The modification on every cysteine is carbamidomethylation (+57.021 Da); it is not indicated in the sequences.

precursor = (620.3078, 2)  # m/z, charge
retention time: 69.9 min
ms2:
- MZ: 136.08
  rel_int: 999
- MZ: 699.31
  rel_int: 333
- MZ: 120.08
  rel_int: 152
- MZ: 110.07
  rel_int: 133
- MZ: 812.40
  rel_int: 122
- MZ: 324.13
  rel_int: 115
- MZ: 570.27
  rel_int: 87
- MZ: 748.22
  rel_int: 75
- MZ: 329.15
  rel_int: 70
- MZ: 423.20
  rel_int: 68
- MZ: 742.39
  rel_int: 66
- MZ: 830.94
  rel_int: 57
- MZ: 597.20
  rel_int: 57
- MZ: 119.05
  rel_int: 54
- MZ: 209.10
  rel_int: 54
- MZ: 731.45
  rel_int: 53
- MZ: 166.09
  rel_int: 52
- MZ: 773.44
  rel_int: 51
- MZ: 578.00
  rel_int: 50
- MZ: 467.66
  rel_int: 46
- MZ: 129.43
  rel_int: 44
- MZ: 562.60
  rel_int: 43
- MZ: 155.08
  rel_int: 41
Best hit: HADVFELVYF
Confidence: 99%
Mods: none
Formula: C61H82N12O16
Precursor mass error: +3.1 ppm
Intensity explained: 77%
Backbone bonds with an ion: 8 of 9
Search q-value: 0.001
From protein: Glycine reductase complex protein GrdC (grdC, S6A7X5)
Protein positions: 106-115
Order not fixed by the main ion series: H1-A2
Matched peaks: 110.07: imm(H), 120.08: imm(F), 136.08: imm(Y), 166.09: y(1), 209.10: b(2), 324.13: b(3), 329.15: y(2), 423.20: b(4), 570.27: b(5), 699.31: b(6), 812.40: b(7)

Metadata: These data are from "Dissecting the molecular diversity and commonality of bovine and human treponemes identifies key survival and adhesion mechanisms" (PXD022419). Sample conditions: organism: Treponema pedis; material: cell pellet. The digestion used trypsin. MS used: Q Exactive.